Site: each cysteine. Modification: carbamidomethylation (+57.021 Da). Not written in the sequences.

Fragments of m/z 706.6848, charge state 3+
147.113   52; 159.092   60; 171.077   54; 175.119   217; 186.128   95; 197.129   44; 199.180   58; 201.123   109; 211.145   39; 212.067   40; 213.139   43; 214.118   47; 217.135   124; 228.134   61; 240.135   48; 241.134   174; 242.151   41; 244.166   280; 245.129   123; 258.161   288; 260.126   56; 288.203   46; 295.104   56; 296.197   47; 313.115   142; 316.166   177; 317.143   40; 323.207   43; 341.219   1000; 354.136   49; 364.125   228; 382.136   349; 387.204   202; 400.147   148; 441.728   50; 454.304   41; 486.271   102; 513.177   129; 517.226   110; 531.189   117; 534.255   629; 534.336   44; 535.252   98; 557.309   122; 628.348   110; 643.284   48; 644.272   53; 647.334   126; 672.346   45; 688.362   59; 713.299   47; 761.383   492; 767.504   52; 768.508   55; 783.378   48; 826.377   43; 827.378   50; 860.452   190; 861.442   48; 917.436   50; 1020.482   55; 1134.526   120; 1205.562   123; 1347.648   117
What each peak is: 175.119 = y1 +R | 534.255 = y4 +PMM | 647.334 = y5 +I | 761.383 = y6 +N | 860.452 = y7 +V | 1020.482 = y8 +C | 1134.526 = y9 +N | 1205.562 = y10 +A | 1347.648 = y12 +AA | 517.226 = y4-NH3 | 258.161 = a2 | 214.118 = int AAA | 242.151 = int AAV | 316.166 = int PFA | 387.204 = int PFAA | 486.271 = int PFAAV | 557.309 = int PFAAVA | 159.092 = imm W
ID: WVPFAAVAAANCVNIPMMR, 99%
Molecular formula: C95H148N26O23S3; Calculated monoisotopic mass: 2117.0373 Da; Mass error: -2.2 ppm; Backbone bonds with an ion: 9 of 18; From protein: Sideroflexin-2 (SFXN2, Q96NB2); Residues: 178-196; Observed mass: 2117.033 Da; Order not fixed by the main ion series: W1-V7, P16-M18

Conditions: Sample source (organism): Homo sapiens. Sample conditions: material: colon mucosa biopsy; clinical group: rheumatoid arthritis, gastrointestinal healthy; method: label-free LC-MS/MS, Q Exactive Plus, positive DDA. Digestion of the proteins employed trypsin. The fragmentation method was HCD.